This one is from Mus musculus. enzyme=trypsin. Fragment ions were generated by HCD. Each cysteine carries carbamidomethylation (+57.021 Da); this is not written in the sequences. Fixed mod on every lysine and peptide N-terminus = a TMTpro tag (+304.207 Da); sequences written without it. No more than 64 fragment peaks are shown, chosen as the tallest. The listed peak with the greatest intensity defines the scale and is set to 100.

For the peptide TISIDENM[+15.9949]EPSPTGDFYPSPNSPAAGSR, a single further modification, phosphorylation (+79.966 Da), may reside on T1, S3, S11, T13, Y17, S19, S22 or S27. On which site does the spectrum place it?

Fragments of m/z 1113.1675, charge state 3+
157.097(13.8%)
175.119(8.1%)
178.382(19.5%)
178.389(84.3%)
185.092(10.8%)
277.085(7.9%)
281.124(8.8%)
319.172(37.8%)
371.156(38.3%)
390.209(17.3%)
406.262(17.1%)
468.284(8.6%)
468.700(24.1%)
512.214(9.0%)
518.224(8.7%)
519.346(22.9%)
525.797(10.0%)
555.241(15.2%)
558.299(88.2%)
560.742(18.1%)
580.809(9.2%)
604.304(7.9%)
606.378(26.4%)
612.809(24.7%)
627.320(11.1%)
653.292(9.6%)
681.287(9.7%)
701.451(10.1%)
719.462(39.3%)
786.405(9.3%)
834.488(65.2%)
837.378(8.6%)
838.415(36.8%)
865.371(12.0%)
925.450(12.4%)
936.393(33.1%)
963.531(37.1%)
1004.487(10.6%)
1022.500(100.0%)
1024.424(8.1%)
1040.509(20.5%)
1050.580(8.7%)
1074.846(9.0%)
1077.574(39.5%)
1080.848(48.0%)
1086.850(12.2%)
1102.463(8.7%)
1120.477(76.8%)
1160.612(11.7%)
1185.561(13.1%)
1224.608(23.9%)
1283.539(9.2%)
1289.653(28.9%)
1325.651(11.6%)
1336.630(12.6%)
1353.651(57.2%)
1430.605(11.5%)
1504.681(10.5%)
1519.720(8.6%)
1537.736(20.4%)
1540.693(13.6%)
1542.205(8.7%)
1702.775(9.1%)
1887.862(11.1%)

The ions y9++ at 468.700 and y9+ at 936.393 fit S22 and not S19. What is seen for y9++ at 468.700, y9+ at 936.393 and y11+ at 1120.477 fits S22 and does not fit Y17. The signal assigned to y3+ at 319.172, y4+ at 390.209 and y6+ at 558.299 is compatible with S22 and not with S27. The modification is assigned to S22: TISIDENM[+15.9949]EPSPTGDFYPSPNS[+79.9663]PAAGSR.

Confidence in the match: 99%
Matched peaks: y11-H3PO4+ 1022.500, y6+ 558.299, y11+ 1120.477, b5+ 834.488, b9+ 1353.651, b7+ 1077.574, b4+ 719.462, int. PTGD 371.156, y3+ 319.172, b6+ 963.531, y9-H3PO4+ 838.415, y9+ 936.393, b9-CH4SO+ 1289.653, b3+ 606.378, y9++ 468.700, b8+ 1224.608, b2+ 519.346, b11+ 1537.736, y11++ 560.742, y4+ 390.209, b1+ 406.262, int. PSPTGD 555.241, int. PS-CO 157.097, y12-H3PO4+ 1185.561, b9-NH3+ 1336.630, y10-H3PO4+ 925.450, b8-CH4SO+ 1160.612, a9+ 1325.651, y13+ 1430.605, y7-H3PO4+ 627.320, int. PS 185.092, y15-H3PO4+ 1504.681, b4-H2O+ 701.451, int. PTGDFY 681.287, y12+ 1283.539, y17-H3PO4+ 1702.775, y10++ 512.214, y11-H2O+ 1102.463, int. PTGDF 518.224, b11-H2O+ 1519.720, y1+ 175.119, int. M[+15.9949]E 277.085